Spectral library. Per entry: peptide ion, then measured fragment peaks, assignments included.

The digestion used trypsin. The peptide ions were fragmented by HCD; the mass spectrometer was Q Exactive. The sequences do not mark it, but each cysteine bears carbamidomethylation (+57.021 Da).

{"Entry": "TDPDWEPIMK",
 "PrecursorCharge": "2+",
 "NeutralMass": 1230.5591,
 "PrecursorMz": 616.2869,
 "moz": [1015.487,918.437,889.465,877.447,803.412,783.361,764.358,738.337,581.298,544.268,528.206,522.241,508.247,488.290,456.204,445.211,399.162,374.170,344.180,327.129,314.168,310.211,299.137,278.153,277.115,245.131,245.112,244.091,243.132,227.174,227.101,217.136,217.081,216.096,213.158,213.087,212.102,211.144,201.122,199.179,197.128,189.087,187.107,185.092,183.149,175.118,171.076,169.133,159.091,157.133,148.060,147.112,145.096,136.075,130.086,129.102,129.066,120.081,115.086,110.071,104.053,102.055,101.071,86.097],
 "relInt": [15,24,9,11,32,9,6,6,6,6,11,13,34,40,8,18,6,7,23,5,8,9,6,17,7,6,100,6,6,9,8,31,20,6,5,37,21,9,6,7,40,22,9,23,15,16,24,48,10,5,9,18,6,27,12,21,15,20,8,5,10,11,10,65],
 "ann": ["y8+","y7+","","","y6+","","","","","","int(PDWE)","","y8++","y4+","","","","","","","","","","y2+","","","","","","","","","b2+","","","","","","","","","a2+","","","","","","","imm(W)","","","y1+","","","y1-NH3+","y1-H2O+","","","","","imm(M)","imm(E)","","imm(L/I)"]}
Conf.: very high, 99%

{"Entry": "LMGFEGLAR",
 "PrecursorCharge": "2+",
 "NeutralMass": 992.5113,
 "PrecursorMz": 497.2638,
 "moz": [880.433,749.392,692.368,630.381,589.346,545.302,531.305,517.296,499.284,487.304,458.306,418.216,416.260,402.160,371.189,302.153,288.202,274.102,263.138,260.197,258.107,246.156,245.131,228.103,217.136,215.138,213.159,203.102,201.123,199.180,197.128,189.069,185.164,185.129,177.102,175.119,173.128,169.133,158.092,157.133,155.081,147.113,136.075,130.086,129.102,129.065,127.086,124.112,120.081,115.087,110.071,104.053,102.055,101.071,96.903,88.040,86.097,84.081,84.045,83.267,74.061,72.081,70.066,69.071],
 "relInt": [7,48,6,6,3,11,6,3,3,3,3,4,15,2,3,6,2,3,3,1,2,2,11,3,58,4,3,3,2,3,7,3,7,2,5,17,3,85,3,2,3,5,8,4,9,4,3,2,22,2,1,8,5,7,2,3,100,5,14,2,4,21,15,4],
 "ann": ["y8+","y7+","y6+","","","y5+","","","","","","","y4+","","int(EGLA)","b3+","","","","","","y2+","b2+","","a2+","","","","","","","int(MG)","","int(LA)","","y1+","","","y1-NH3+","int(LA-CO)","","","","","","","","","imm(F)","","","imm(M)","imm(E)","","","","imm(L/I)","","imm(E-H2O)","","","","",""]}
Conf.: very high, 99%

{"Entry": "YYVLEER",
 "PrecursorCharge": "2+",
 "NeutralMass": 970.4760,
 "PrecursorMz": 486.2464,
 "moz": [887.965,761.405,684.425,648.320,645.356,613.281,561.286,546.288,484.240,439.253,429.731,420.727,411.259,403.146,375.222,357.213,342.717,327.133,304.161,300.137,299.138,287.134,274.187,272.171,246.181,244.165,225.098,211.144,201.123,191.117,186.087,185.164,185.128,183.149,183.113,175.119,173.128,173.092,171.113,159.091,158.092,157.133,147.112,143.118,141.066,136.075,130.086,129.102,120.081,110.072,102.055,101.071,96.907,91.054,88.040,87.056,86.097,84.081,84.045,74.061,72.081,70.066,70.029,69.070],
 "relInt": [2,12,10,33,33,4,3,14,2,7,41,3,3,3,7,4,6,10,9,5,31,3,4,3,24,9,3,28,3,3,13,4,10,52,3,20,3,3,3,3,21,12,22,4,6,75,11,31,22,9,8,2,3,2,9,7,100,21,7,24,40,81,2,3],
 "ann": ["","","","","y5+","","","y4+","","","","","","","","","","b2+","y2+","","a2+","y2-NH3+","","","","","","","","","","","","","","y1+","","","","","y1-NH3+","","","","","imm(Y)","","","","","imm(E)","","","","","","imm(L/I)","","imm(E-H2O)","","imm(V)","","",""]}
Conf.: high, 95%

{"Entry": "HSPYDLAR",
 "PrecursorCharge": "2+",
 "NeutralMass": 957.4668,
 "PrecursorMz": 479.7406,
 "moz": [821.412,734.381,731.333,716.375,603.344,602.326,528.346,515.259,470.735,429.282,422.742,414.212,401.217,385.704,366.177,359.239,272.171,268.166,244.167,234.122,232.141,227.175,225.098,201.123,200.139,199.180,197.103,195.088,186.124,186.089,180.077,179.093,175.119,173.128,173.092,171.112,159.112,159.091,158.092,152.082,147.113,136.076,131.118,130.086,130.065,129.102,129.067,120.081,113.071,112.087,110.072,104.053,102.055,101.072,96.905,88.040,87.056,86.097,84.081,84.045,83.061,74.061,72.081,70.066],
 "relInt": [2,17,7,2,3,2,2,3,11,3,3,4,2,2,9,13,2,6,10,6,3,2,47,5,2,20,10,3,3,2,7,6,31,11,2,3,3,7,3,6,10,18,3,9,2,30,2,11,2,2,99,2,6,5,4,2,3,100,28,14,2,3,26,33],
 "ann": ["y7+","y6+","","y6-H2O+","","","","","prec-H2O++","","","","","","","y3+","","","","","","","b2+","","","","a2+","","","","","","y1+","","","","","","y1-NH3+","","","imm(Y)","","","","","","","","imm(R-NH3)","imm(H)","","","","","imm(D)","","imm(L/I)","","","","","","imm(P)"]}
Conf.: high, 90%